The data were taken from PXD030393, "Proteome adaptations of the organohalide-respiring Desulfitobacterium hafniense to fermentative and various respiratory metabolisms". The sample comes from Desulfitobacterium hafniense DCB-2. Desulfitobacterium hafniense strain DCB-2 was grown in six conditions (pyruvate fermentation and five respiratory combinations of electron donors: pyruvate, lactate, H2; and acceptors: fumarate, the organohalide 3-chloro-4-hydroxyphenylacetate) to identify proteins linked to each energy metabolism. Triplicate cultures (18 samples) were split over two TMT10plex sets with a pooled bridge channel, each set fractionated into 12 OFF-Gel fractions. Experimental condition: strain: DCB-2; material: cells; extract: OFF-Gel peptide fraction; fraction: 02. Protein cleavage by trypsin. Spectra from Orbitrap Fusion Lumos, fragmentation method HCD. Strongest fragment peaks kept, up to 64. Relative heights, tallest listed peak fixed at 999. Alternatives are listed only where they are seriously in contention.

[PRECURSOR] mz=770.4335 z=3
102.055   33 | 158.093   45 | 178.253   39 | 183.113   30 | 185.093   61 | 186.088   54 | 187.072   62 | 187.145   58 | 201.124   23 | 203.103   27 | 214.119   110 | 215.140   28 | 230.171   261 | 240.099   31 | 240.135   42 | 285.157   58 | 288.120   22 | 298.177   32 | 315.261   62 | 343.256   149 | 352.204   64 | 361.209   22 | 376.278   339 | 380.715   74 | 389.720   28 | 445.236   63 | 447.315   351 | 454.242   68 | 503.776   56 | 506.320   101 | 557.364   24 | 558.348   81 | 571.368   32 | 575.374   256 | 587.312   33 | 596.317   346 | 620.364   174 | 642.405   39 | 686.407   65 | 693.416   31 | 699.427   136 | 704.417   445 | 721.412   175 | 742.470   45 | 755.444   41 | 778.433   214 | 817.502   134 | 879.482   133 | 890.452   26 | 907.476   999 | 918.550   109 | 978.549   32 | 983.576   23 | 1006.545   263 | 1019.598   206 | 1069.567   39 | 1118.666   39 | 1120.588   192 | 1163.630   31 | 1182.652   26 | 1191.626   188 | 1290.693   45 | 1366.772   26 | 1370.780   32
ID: (+229.16)-IYNTGEVNAVTTIEQAK(+229.16)
Reliability: confident, 99%
Modified residues: a TMT 6/10/11-plex tag on the N-terminus and a TMT 6/10/11-plex tag on K17
Molecular formula: C96[13C]8H171N23[15N]2O33
Calculated monoisotopic mass: 2308.2680 Da
Error: +4.6 ppm
Matched intensity: 81%
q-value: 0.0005
Source protein: ABC transporter substrate-binding protein (Dhaf_1947, B8FR72)
Residues: 171-187
Protein's organism: Desulfitobacterium hafniense
Observed mass: 2308.279 Da
Order not shown by the fragments: none
Peaks accounted for: imm. E (102.055) | int(NA-CO) (158.093) | int(VT-H2O) (183.113) | int(TT-H2O) (185.093) | int(NA) (186.088) | int(GE) (187.072) | int(TI-CO) (187.145) | int(VT) (201.124) | int(TT) (203.103) | int(VN) (214.119) | int(TI) (215.140) | intact tag (230.171) | int(VNA) (285.157) | int(TGE) (288.120) | a_1 (315.261) | b_1 (343.256) | y_1 (376.278) | y_2 (447.315) | b_2 (506.320) | y_3-H2O (557.364) | y_3-NH3 (558.348) | y_3 (575.374) | b_3 (620.364) | y_4-H2O (686.407) | a_4 (693.416) | y_4 (704.417) | b_4 (721.412) | b_5 (778.433) | y_5 (817.502) | a_6 (879.482) | b_6-NH3 (890.452) | b_6 (907.476) | y_6 (918.550) | a_7 (978.549) | b_7 (1006.545) | y_7 (1019.598) | y_8 (1118.666) | b_8 (1120.588) | a_9 (1163.630) | b_9 (1191.626) | b_10 (1290.693)